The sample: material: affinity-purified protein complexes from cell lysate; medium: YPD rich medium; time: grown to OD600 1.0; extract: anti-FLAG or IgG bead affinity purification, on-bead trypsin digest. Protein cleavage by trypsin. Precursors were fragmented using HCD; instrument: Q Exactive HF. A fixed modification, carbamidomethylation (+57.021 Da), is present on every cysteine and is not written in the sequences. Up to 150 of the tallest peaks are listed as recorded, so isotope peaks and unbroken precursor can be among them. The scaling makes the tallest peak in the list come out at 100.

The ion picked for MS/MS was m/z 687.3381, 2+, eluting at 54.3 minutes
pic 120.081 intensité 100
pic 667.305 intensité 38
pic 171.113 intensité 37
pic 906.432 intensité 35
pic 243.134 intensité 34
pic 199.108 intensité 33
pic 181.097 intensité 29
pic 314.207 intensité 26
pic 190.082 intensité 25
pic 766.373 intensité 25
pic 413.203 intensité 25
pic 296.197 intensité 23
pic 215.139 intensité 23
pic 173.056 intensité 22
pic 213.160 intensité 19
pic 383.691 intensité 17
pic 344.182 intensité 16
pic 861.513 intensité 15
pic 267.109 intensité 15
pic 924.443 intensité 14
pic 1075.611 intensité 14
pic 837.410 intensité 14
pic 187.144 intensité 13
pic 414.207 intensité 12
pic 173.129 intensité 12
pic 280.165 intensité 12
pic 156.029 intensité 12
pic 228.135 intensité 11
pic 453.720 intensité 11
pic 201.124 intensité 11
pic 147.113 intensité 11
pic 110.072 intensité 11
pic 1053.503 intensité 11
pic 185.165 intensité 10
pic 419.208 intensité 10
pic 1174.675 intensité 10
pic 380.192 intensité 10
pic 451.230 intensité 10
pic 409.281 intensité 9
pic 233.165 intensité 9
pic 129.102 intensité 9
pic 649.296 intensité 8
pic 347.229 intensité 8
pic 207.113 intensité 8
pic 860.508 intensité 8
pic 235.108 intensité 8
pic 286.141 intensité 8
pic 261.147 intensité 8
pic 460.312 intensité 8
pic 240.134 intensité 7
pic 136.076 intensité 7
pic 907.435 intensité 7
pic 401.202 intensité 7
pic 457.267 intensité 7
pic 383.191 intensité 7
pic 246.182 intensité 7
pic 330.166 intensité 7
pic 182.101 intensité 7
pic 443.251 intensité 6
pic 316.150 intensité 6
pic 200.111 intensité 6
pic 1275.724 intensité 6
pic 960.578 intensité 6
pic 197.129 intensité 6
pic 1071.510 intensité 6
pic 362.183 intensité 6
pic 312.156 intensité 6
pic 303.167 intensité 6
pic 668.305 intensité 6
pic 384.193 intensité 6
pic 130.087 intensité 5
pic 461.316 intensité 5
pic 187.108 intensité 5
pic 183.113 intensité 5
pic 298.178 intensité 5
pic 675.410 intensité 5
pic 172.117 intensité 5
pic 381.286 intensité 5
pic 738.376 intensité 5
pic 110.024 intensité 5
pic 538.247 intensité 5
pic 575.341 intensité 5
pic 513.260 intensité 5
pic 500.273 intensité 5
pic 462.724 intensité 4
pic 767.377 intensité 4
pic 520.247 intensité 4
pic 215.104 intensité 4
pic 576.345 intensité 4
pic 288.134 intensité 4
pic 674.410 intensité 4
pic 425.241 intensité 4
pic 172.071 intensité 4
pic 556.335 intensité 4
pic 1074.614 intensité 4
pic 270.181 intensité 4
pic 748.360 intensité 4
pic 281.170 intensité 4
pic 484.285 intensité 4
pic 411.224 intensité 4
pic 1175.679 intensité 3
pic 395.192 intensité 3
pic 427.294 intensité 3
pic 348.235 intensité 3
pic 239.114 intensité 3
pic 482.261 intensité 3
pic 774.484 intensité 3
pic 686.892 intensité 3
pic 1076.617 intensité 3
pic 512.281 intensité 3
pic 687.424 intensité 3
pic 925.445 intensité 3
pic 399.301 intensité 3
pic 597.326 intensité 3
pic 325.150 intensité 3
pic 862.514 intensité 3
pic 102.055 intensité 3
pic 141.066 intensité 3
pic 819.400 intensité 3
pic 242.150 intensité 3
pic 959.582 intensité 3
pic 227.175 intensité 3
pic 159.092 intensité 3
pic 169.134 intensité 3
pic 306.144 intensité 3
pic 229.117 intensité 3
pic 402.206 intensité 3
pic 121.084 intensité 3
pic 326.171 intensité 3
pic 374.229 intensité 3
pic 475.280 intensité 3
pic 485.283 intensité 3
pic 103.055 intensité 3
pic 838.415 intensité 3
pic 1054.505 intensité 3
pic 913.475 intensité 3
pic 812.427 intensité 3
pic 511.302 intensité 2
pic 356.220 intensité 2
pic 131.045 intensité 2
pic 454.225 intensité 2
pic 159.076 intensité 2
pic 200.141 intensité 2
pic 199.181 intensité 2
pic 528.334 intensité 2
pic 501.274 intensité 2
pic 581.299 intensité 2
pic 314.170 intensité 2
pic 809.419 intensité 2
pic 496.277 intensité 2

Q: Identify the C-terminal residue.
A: G = glycine.

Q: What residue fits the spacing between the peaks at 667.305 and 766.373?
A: The match is valine (V): gap 99.068, residue mass 99.068.

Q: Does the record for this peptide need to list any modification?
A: The answer is no.

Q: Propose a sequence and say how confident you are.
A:
1. HEIASEVASFLNG (0.99)

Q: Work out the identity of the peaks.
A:
imm E 102.055
imm H 110.072
imm F 120.081
imm F isotope 121.084
y_2-H2O 172.071
y_2-NH3 173.056
y_2 190.082
a_2 239.114
b_2 267.109
y_3-NH3 286.141
internal ASF-H2O 288.134
y_3 303.167
internal ASF 306.144
internal EIA 314.170
internal SEV 316.150
b_6-H2O++ 325.150
b_3-H2O 362.183
b_3 380.192
b_7++ 383.691
b_7++ isotope 384.193
internal EIAS 401.202
internal EIAS isotope 402.206
b_8++ 419.208
b_4 451.230
b_9-H2O++ 453.720
b_9-H2O++ isotope 454.225
b_9++ 462.724
b_5-H2O 520.247
b_6-H2O 649.296
b_6 667.305
b_6 isotope 668.305
a_7 738.376
b_7-H2O 748.360
b_7 766.373
b_7 isotope 767.377
a_8 809.419
b_8-H2O 819.400
b_8 837.410
b_8 isotope 838.415
b_9-H2O 906.432
b_9-H2O isotope 907.435
b_9 924.443
b_9 isotope 925.445
b_10-H2O 1053.503
b_10-H2O isotope 1054.505
b_10 1071.510

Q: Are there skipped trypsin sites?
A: Zero.